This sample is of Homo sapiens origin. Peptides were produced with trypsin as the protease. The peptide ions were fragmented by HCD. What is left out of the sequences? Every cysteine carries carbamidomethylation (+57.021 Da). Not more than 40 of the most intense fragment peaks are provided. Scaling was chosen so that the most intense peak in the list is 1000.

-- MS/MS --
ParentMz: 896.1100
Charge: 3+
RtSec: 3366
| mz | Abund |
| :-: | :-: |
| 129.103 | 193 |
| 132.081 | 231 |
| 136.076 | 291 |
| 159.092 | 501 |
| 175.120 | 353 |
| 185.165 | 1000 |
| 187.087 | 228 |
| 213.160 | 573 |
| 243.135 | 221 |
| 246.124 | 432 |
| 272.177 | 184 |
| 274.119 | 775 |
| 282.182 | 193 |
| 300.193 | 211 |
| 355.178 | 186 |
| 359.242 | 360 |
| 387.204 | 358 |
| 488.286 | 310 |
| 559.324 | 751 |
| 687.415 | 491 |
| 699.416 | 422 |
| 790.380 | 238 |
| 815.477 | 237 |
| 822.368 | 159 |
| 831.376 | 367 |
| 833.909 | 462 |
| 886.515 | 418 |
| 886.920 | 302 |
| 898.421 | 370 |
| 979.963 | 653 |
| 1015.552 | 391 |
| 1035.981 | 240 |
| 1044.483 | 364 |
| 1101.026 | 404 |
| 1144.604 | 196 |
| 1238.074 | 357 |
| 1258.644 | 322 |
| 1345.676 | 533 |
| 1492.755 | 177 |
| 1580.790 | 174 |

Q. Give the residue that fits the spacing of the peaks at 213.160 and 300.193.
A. The distance between the peaks is 87.033, which fits the residue mass of serine (S), 87.032.

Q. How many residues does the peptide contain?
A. A total of 23 residues.

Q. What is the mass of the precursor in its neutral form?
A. Result 2685.308 Da; calc: (m/z − 1.00728) × 3.

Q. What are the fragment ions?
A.
175.120	y_1 +R
359.242	y_3 +AL
488.286	y_4 +Q(+0.98)
559.324	y_5 +A
687.415	y_6 +K
815.477	y_7 +Q
886.515	y_8 +A
1015.552	y_9 +E
1144.604	y_10 +E
1258.644	y_11 +N
1345.676	y_12 +S
1492.755	y_13 +F
833.909	y_15^2+ +SS
979.963	y_17^2+ +YE
1044.483	y_18^2+ +E
1101.026	y_19^2+ +L
213.160	b_2 +IV
300.193	b_3 +S
282.182	b_3-H2O
185.165	a_2
243.135	int LE
246.124	int SW-CO
274.119	int SW
387.204	int SWL
136.076	imm. Y
159.092	imm. W

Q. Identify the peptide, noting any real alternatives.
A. IVSWLEYESSFSNEEAQKAQ(+0.98)ALR, probability 0.99

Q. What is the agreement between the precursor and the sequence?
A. Calculation gives m/z 896.1047, hence an error of +5.9 ppm.